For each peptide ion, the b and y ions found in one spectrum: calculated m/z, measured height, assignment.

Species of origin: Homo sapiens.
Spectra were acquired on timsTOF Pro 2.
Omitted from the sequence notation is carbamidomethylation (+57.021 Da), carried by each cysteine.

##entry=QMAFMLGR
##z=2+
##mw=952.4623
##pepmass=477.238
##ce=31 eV
1. mz 331.14 int 49 assignment b3
2. mz 345.22 int 63 assignment y3
3. mz 476.26 int 93 assignment y4
4. mz 623.33 int 33 assignment y5
5. mz 694.37 int 100 assignment y6
6. mz 825.41 int 48 assignment y7
$$$$

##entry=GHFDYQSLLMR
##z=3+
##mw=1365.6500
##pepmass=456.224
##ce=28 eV
1. mz 306.16 int 42 assignment y2
2. mz 342.16 int 28 assignment b3
3. mz 419.24 int 46 assignment y3
4. mz 457.18 int 60 assignment b4
5. mz 532.33 int 31 assignment y4
6. mz 619.36 int 100 assignment y5
7. mz 620.25 int 40 assignment b5
8. mz 747.42 int 71 assignment y6
9. mz 748.30 int 35 assignment b6
10. mz 835.34 int 20 assignment b7
$$$$

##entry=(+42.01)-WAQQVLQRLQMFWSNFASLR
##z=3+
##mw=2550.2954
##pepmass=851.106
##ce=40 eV
1. mz 526.79 int 100 assignment b8²⁺
2. mz 693.83 int 74 assignment y11²⁺
3. mz 750.38 int 93 assignment y12²⁺
4. mz 794.42 int 8 assignment y7
5. mz 879.45 int 88 assignment b13²⁺
6. mz 980.49 int 53 assignment y8
7. mz 1052.56 int 43 assignment b8
8. mz 1053.52 int 20 assignment b16²⁺
9. mz 1127.56 int 19 assignment y9
10. mz 1165.65 int 41 assignment b9
11. mz 1386.66 int 64 assignment y11
12. mz 1499.75 int 8 assignment y12
$$$$

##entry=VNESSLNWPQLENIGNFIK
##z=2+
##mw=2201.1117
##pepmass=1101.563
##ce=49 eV
1. mz 578.33 int 30 assignment y5
2. mz 691.41 int 60 assignment y6
3. mz 744.35 int 100 assignment b7
4. mz 805.46 int 61 assignment y7
5. mz 930.43 int 65 assignment b8
6. mz 1175.64 int 55 assignment y10
7. mz 1272.69 int 52 assignment y11
8. mz 1397.67 int 44 assignment b12
9. mz 1458.77 int 45 assignment y12
$$$$

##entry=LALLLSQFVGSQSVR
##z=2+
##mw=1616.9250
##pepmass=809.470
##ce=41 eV
1. mz 298.21 int 57 assignment b3
2. mz 361.22 int 65 assignment y3
3. mz 411.30 int 78 assignment b4
4. mz 489.28 int 48 assignment y4
5. mz 524.38 int 51 assignment b5
6. mz 576.31 int 59 assignment y5
7. mz 611.41 int 89 assignment b6
8. mz 633.33 int 80 assignment y6
9. mz 732.40 int 78 assignment y7
10. mz 739.47 int 33 assignment b7
11. mz 879.47 int 46 assignment y8
12. mz 886.54 int 23 assignment b8
13. mz 1007.53 int 100 assignment y9
14. mz 1094.56 int 70 assignment y10
15. mz 1207.64 int 57 assignment y11
16. mz 1320.73 int 35 assignment y12
$$$$

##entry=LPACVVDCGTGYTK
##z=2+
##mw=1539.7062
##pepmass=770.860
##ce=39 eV
1. mz 211.14 int 33 assignment b2
2. mz 248.16 int 45 assignment y2
3. mz 282.18 int 25 assignment b3
4. mz 442.21 int 41 assignment b4
5. mz 468.25 int 31 assignment y4
6. mz 541.28 int 24 assignment b5
7. mz 626.31 int 63 assignment y6
8. mz 640.35 int 79 assignment b6
9. mz 755.38 int 36 assignment b7
10. mz 786.35 int 37 assignment y7
11. mz 901.37 int 100 assignment y8
12. mz 915.41 int 25 assignment b8
13. mz 1000.44 int 41 assignment y9
14. mz 1073.48 int 20 assignment b10
15. mz 1099.51 int 38 assignment y10
16. mz 1259.54 int 46 assignment y11
17. mz 1330.58 int 48 assignment y12
$$$$

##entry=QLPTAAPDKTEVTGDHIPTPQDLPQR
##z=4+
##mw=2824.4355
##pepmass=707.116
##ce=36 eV
1. mz 400.23 int 62 assignment y3
2. mz 427.23 int 76 assignment y7²⁺
3. mz 512.28 int 23 assignment b10²⁺
4. mz 513.31 int 86 assignment y4
5. mz 526.28 int 100 assignment y9²⁺
6. mz 582.82 int 36 assignment y10²⁺
7. mz 628.34 int 56 assignment y5
8. mz 651.35 int 39 assignment y11²⁺
9. mz 705.37 int 46 assignment b14²⁺
10. mz 708.87 int 35 assignment y12²⁺
11. mz 756.40 int 67 assignment y6
12. mz 762.88 int 65 assignment b15²⁺
13. mz 787.90 int 54 assignment y14²⁺
14. mz 794.40 int 58 assignment b8
15. mz 831.41 int 59 assignment b16²⁺
16. mz 837.43 int 40 assignment y15²⁺
17. mz 853.45 int 12 assignment y7
18. mz 954.50 int 29 assignment y8
19. mz 1035.53 int 11 assignment b20²⁺
20. mz 1051.55 int 65 assignment y9
21. mz 1122.57 int 43 assignment y20²⁺
22. mz 1157.07 int 5 assignment b22²⁺
23. mz 1158.08 int 6 assignment y21²⁺
24. mz 1164.64 int 37 assignment y10
25. mz 1193.60 int 8 assignment y22²⁺
26. mz 1473.74 int 28 assignment y13
$$$$

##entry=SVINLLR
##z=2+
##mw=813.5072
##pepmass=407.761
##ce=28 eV
1. mz 288.20 int 23 assignment y2
2. mz 401.29 int 9 assignment y3
3. mz 515.33 int 22 assignment y4
4. mz 628.41 int 100 assignment y5
5. mz 640.40 int 19 assignment b6
6. mz 727.48 int 14 assignment y6
$$$$

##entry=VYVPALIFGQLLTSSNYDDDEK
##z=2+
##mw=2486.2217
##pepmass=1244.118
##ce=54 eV
1. mz 362.21 int 73 assignment b3
2. mz 621.24 int 66 assignment y5
3. mz 756.47 int 48 assignment b7
4. mz 898.34 int 65 assignment y7
5. mz 1072.41 int 100 assignment y9
6. mz 1173.45 int 77 assignment y10
$$$$

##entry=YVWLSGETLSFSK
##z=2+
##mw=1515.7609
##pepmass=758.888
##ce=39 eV
1. mz 234.14 int 36 assignment y2
2. mz 381.21 int 26 assignment y3
3. mz 449.22 int 100 assignment b3
4. mz 468.25 int 34 assignment y4
5. mz 562.30 int 52 assignment b4
6. mz 581.33 int 83 assignment y5
7. mz 649.33 int 34 assignment b5
8. mz 682.38 int 58 assignment y6
9. mz 706.36 int 36 assignment b6
10. mz 811.42 int 19 assignment y7
11. mz 835.40 int 25 assignment b7
12. mz 868.44 int 41 assignment y8
13. mz 936.45 int 22 assignment b8
14. mz 955.47 int 87 assignment y9
15. mz 1049.53 int 35 assignment b9
16. mz 1068.56 int 60 assignment y10
17. mz 1254.64 int 39 assignment y11
$$$$

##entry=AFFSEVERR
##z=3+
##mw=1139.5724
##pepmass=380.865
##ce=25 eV
1. mz 388.21 int 99 assignment y6²⁺
2. mz 461.74 int 76 assignment y7²⁺
3. mz 535.27 int 100 assignment y8²⁺
4. mz 559.33 int 66 assignment y4
5. mz 688.37 int 74 assignment y5
6. mz 775.41 int 40 assignment y6
$$$$